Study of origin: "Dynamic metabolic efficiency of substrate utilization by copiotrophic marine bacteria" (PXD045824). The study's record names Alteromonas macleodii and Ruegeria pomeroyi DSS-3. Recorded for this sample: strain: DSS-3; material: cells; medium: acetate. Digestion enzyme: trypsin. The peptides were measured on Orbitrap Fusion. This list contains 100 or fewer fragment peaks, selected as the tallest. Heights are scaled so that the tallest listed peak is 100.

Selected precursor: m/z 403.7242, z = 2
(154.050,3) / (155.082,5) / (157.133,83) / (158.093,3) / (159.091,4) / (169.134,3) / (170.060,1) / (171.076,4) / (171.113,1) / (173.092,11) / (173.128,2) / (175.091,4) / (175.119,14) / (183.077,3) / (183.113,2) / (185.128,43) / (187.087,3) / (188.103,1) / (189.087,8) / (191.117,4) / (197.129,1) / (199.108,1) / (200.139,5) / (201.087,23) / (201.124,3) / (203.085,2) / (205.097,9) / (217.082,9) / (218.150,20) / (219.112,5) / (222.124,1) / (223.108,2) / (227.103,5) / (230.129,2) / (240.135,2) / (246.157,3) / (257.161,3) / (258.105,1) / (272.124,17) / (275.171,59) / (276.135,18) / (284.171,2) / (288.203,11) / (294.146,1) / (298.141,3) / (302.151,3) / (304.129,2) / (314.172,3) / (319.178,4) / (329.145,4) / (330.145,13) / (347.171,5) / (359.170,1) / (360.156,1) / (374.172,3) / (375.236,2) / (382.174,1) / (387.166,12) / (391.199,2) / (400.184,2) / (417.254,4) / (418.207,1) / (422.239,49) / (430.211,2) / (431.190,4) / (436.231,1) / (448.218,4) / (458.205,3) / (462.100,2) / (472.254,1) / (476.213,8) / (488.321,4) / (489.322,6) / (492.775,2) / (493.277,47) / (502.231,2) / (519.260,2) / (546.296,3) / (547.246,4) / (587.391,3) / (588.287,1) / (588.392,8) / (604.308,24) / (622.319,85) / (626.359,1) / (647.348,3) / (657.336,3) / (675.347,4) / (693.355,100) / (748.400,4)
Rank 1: LAEAFGAK (almost certain, 99%)
Intensity explained: 73%
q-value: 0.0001
Source protein: Acetolactate synthase (ilvB, Q3V7J4)
Organism: Ruegeria pomeroyi
Order not shown by the fragments: A7-K8
Ion assignments: {"y2": 218.150, "y3": 275.171, "y4": 422.239, "y5": 493.277, "y6": 622.319, "y7": 693.355, "b2": 185.128, "b3": 314.172, "y2-H2O": 200.139, "y2-NH3": 201.124, "y3-H2O": 257.161, "y6-H2O": 604.308, "y7-H2O": 675.347, "a2": 157.133, "AE-CO internal": 173.092, "AE-H2O internal": 183.077, "AF-CO internal": 191.117, "AE internal": 201.087, "FG internal": 205.097, "AF internal": 219.112, "AEA internal": 272.124, "AFG internal": 276.135, "AFGA internal": 347.171}